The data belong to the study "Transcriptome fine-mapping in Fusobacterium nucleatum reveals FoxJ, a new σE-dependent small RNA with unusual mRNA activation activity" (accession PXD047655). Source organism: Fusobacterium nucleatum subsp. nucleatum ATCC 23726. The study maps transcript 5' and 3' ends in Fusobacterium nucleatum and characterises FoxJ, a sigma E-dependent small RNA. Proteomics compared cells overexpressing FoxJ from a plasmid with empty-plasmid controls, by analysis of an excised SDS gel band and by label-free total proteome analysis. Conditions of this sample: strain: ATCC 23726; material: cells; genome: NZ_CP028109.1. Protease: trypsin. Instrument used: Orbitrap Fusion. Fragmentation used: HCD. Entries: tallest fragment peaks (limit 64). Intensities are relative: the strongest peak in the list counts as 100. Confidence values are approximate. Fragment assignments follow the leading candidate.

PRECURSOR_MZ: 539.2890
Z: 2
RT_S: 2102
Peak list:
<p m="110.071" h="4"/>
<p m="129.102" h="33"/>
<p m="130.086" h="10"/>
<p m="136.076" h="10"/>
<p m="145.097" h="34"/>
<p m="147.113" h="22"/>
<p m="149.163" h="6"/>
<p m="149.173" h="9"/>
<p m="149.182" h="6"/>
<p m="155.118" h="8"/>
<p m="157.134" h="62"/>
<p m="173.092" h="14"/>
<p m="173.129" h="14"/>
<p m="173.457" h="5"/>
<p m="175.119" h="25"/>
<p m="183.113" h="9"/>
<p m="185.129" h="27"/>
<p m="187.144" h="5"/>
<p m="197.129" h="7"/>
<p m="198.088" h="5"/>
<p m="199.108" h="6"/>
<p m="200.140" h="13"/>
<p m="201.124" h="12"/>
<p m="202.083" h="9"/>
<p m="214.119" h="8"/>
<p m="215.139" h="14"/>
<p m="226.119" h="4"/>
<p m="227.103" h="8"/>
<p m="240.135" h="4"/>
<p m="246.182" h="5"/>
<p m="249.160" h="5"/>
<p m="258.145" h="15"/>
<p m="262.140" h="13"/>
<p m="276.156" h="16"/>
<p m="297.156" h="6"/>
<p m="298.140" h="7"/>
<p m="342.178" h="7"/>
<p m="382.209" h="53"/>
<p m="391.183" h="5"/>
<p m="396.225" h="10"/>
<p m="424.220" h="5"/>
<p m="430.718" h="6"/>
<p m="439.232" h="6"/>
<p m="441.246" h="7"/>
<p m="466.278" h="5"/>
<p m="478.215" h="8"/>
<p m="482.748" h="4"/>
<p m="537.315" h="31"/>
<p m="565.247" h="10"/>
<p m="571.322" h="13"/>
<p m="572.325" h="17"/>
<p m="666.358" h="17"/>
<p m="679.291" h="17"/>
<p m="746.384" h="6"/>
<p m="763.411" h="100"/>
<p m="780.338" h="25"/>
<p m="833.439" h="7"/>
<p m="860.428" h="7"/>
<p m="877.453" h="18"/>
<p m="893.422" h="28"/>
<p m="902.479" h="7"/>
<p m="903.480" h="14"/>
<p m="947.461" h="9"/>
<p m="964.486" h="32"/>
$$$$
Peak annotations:
y(1) +R: 175.119
y(3) +YK: 466.278
y(4) +A: 537.315
y(5) +E: 666.358
y(6) +P: 763.411
y(6)^2: 382.209
y(7) +N: 877.453
y(7)^2: 439.232
y(8) +S: 964.486
y(8)^2: 482.748
b(2) +IS: 201.124
y(6)-NH3: 746.384
y(7)-NH3: 860.428
y(7)-NH3^2: 430.718
y(8)-NH3: 947.461
b(2)-H2O: 183.113
b(3)-H2O: 297.156
b(3)-NH3: 298.140
a(2): 173.129
int(PE-CO): 199.108
int(SN): 202.083
int(PE): 227.103
Y immonium: 136.076
Rank 1: ISNPEAYKR - 0.99
PTMs: none
Chemical formula: C47H76N14O15
Precursor error: +1.8 ppm
Taxon: Fusobacterium nucleatum
Observed mass: 1076.563 Da
Order not fixed by the main ion series: Y7-K8
Probable second peptide in the scan: AILTNSSDEK, 2+, precursor 539.27. Ions: y(1) 147.113, b(2) 185.129, y(2) 276.156, y(3) 391.183, y(4) 478.215, y(5) 565.247, y(6) 679.291, y(7) 780.338, y(8) 893.422